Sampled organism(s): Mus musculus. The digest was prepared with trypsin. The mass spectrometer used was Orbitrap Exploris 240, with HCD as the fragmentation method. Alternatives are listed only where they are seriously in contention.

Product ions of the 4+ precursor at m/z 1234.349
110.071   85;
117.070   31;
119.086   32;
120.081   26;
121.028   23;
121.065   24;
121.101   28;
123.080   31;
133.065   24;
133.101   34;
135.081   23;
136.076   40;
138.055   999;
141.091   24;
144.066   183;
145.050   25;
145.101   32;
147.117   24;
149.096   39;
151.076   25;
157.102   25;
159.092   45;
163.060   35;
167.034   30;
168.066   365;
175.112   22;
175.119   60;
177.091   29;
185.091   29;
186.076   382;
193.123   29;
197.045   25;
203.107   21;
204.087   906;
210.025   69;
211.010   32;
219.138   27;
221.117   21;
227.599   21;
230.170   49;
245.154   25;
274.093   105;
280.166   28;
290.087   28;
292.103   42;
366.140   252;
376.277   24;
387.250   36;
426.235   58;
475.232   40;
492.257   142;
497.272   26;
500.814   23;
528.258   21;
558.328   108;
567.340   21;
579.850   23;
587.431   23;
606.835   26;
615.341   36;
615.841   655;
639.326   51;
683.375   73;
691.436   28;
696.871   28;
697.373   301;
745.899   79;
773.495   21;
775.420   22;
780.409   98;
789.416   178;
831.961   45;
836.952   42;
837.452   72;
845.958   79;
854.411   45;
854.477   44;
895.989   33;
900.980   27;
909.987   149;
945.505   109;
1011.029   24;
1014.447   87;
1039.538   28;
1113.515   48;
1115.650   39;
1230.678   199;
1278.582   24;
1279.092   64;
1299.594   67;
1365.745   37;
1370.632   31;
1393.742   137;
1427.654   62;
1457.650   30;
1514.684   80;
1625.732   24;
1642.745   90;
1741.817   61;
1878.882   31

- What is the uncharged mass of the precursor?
  The neutral mass is 4933.367 Da, from (m/z − 1.00728) × 4.

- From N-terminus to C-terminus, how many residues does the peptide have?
  The peptide is 40 residues long.

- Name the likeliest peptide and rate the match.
  (+229.16)-K(+229.16)GELNDDYPSLQAMGWDGTEVGSFHVQSGAWVC(+57.02)SQFPGYR
Reliability: confident, 99%

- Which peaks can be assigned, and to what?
  615.841 b7++ | 697.373 b8++ | 1230.678 b7 | 789.416 b10++ | 909.987 b12++ | 492.257 y4 | 1393.742 b8 | 945.505 b13++ | 558.328 b6++ | 780.409 b10-H2O++ | 1642.745 y14 | 1014.447 y8 | 110.071 immonium H | 1514.684 y13 | 845.958 b11++ | 745.899 b9++ | 837.452 b11-NH3++ | 1299.594 y10 | 1279.092 y23++ M+1 | 1427.654 y12 | 1741.817 y15 | 175.119 y1 | 426.235 int(PSLQ) | 639.326 y5 | 230.170 cleaved tag | 1113.515 y9 | 854.411 y7 | 159.092 immonium W | 836.952 b11-H2O++ | 475.232 y4-NH3 | 136.076 immonium Y | 1115.650 b6 | 1365.745 a8 | 387.250 b3++ | 1370.632 y11 | 1878.882 y16 | 1457.650 y26++ | 185.091 int(PS) | 1039.538 b15++ | 900.980 b12-H2O++ | 606.835 b7-H2O++ | 120.081 immonium F | 497.272 int(PSLQA) | 1278.582 y23++ | 1011.029 b14++ | 1625.732 y14-NH3 | 587.431 b1 | 500.814 b5++ | 773.495 b3

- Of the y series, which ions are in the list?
  y1, y4, y5, y7, y8, y9, y10, y11, y12, y13, y14, y15, y16, y23 and y26.

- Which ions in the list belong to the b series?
  b1, b3, b5, b6, b7, b8, b9, b10, b11, b12, b13, b14 and b15.

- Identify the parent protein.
  Beta-crystallin A4 (Cryba4, Q9JJV0), residues 119 to 158.